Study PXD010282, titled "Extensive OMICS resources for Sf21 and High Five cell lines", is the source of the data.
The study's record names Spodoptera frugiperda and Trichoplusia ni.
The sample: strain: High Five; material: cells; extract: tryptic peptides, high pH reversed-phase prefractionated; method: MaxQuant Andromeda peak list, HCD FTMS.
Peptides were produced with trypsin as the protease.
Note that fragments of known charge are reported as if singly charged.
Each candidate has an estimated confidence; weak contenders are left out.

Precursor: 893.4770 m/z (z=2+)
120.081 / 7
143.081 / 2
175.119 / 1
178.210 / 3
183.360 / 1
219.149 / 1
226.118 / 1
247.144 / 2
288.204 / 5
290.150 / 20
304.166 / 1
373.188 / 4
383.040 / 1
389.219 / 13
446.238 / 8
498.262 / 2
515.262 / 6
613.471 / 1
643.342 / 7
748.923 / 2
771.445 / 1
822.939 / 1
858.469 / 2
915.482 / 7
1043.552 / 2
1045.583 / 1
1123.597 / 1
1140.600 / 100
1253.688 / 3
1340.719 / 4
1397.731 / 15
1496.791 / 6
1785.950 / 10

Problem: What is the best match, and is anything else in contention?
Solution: (carb)-VFVGSLPQGSKPEELR (0.90)

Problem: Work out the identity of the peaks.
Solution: 120.081 immonium F, 143.081 b1, 175.119 y1, 219.149 int. FV-CO, 226.118 int. PQ, 247.144 int. FV, 288.204 y2, 290.150 b2, 304.166 int. FVG, 389.219 b3, 446.238 b4, 515.262 b5-H2O, 643.342 y5, 771.445 y6, 858.469 y7, 915.482 y8, 1043.552 y9, 1140.600 y10, 1253.688 y11, 1340.719 y12, 1397.731 y13, 1496.791 y14, 1785.950 precursor

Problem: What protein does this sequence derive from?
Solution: RNA-binding protein 4.1 isoform X1 (LOC118275408, A0A2H1V535, Spodoptera frugiperda), residues 7 to 22; it is shared, with other genes numbering 1.

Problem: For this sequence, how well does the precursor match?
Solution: The calculated m/z comes out at 893.4783, for an error of -1.5 ppm.